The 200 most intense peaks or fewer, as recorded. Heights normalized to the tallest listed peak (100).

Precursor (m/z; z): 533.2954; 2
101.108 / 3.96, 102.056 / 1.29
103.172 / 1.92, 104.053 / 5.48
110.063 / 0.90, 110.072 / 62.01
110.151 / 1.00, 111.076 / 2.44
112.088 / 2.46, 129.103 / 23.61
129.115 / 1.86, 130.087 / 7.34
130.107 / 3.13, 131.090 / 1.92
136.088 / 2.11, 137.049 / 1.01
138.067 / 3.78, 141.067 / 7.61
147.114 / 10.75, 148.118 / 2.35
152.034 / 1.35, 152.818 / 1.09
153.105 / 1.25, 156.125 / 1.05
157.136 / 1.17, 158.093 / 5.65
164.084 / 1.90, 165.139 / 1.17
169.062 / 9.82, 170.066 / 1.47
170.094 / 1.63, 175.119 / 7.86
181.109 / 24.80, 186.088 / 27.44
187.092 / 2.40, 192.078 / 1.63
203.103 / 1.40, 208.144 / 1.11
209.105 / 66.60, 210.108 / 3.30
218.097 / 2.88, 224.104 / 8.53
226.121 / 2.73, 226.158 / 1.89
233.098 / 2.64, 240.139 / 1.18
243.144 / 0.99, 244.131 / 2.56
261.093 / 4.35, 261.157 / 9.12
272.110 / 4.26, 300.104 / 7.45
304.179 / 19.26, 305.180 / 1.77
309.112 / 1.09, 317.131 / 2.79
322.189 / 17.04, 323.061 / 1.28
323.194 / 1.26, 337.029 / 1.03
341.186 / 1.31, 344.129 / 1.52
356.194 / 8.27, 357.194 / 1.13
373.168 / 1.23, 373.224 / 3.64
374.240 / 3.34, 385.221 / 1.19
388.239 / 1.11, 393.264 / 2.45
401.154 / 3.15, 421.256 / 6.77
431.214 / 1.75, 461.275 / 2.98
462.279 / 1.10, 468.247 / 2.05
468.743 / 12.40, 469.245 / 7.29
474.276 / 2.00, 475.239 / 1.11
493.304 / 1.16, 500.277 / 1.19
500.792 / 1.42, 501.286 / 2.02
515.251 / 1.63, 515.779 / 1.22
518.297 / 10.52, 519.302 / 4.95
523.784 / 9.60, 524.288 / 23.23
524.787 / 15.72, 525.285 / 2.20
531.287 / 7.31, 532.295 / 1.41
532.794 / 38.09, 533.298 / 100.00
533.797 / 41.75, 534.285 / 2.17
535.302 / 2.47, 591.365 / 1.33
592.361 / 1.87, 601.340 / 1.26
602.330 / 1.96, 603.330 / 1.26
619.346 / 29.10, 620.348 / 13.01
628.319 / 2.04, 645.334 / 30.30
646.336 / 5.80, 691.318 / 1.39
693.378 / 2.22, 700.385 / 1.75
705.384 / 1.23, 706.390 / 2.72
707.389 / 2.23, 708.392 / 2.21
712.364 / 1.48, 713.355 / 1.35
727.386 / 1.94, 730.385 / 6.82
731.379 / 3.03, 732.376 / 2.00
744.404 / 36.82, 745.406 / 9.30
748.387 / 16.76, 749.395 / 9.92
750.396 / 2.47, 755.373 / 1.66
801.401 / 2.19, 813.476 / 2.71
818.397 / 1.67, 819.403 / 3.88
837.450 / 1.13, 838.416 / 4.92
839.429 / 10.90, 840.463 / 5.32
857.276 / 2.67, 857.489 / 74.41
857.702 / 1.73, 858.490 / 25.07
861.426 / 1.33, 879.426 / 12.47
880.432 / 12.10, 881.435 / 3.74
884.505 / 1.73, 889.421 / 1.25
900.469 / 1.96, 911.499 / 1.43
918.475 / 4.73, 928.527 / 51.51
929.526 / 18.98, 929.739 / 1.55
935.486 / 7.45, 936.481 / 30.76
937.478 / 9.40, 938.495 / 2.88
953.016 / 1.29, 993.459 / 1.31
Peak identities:
- 175.12: y1
- 373.22: y3
- 531.29: y5
- 645.33: y6
- 744.40: y7
- 857.49: y8
- 928.53: y9
- 209.11: b2
- 322.19: b3
- 421.26: b4
- 535.30: b5
- 693.38: b7
- 158.09: y1-NH3
- 356.19: y3-NH3
- 840.46: y8-NH3
- 911.50: y9-NH3
- 304.18: b3-H2O
- 181.11: a2
- 393.26: a4
- 524.29: p-H2O++
- 533.30: p++
- 110.07: immonium H
- 112.09: immonium R-NH3
- 129.12: immonium R
- 111.08: immonium H isotope
- 210.11: b2 isotope
- 305.18: b3-H2O isotope
- 323.19: b3 isotope
- 524.79: p-H2O++ isotope
- 525.29: p-H2O++ 2nd isotope
- 532.30: y5 isotope
- 533.80: p++ isotope
- 646.34: y6 isotope
- 745.41: y7 isotope
- 858.49: y8 isotope
- 929.53: y9 isotope
Proposed peptide: HALVNGTPTR
Match confidence: secure, 99%
Modified residues: none
Molecular formula: C45H76N16O14
Precursor error: +3.3 ppm
Share of listed intensity explained: 56%
Bonds covered: 7 of 9
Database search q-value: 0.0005
Precursor neutral mass: 1064.576 Da

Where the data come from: The sample analysed here came from Acididesulfobacillus acetoxydans. The sample: strain: DSM 29876; material: cells; medium: anoxic basal medium with glycerol and yeast extract; time: mid-exponential phase; treatment: sulfate as electron acceptor (20 mM sulfate). Proteins were subjected to digestion with trypsin. Setup: Orbitrap Exploris 480, HCD.